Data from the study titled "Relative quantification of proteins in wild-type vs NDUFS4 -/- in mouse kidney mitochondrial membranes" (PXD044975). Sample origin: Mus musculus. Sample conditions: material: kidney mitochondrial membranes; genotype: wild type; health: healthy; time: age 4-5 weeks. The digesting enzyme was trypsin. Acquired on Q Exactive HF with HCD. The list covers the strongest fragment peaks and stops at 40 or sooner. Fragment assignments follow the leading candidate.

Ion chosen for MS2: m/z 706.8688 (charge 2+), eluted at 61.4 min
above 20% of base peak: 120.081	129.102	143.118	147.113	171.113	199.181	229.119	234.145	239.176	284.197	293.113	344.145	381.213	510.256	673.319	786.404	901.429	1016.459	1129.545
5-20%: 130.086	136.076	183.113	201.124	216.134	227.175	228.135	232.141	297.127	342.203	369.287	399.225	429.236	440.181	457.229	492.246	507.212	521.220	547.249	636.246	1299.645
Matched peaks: y1 (147.113), y2 (234.145), y3 (381.213), y4 (510.256), y5 (673.319), y6 (786.404), y7 (901.429), y8 (1016.459), y9 (1129.545), y11 (1299.645), b2 (171.113), b3 (284.197), y1-H2O (129.102), y1-NH3 (130.086), y2-H2O (216.134), y4-H2O (492.246), a2 (143.118), internal-LL-CO (199.181), internal-LD-CO (201.124), internal-LL (227.175), internal-LD (229.119), internal-YE (293.113), internal-LLD (342.203), internal-LDD (344.145), internal-GLLD (399.225), internal-YEF (440.181), internal-LLDD (457.229), internal-DDIY (507.212), imm F (120.081), imm Y (136.076)
Best hit: LGLLDDIYEFSK
How sure: 99%
Competing matches: -
Modified residues: none; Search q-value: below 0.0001; Specificity: one end was not made by the enzyme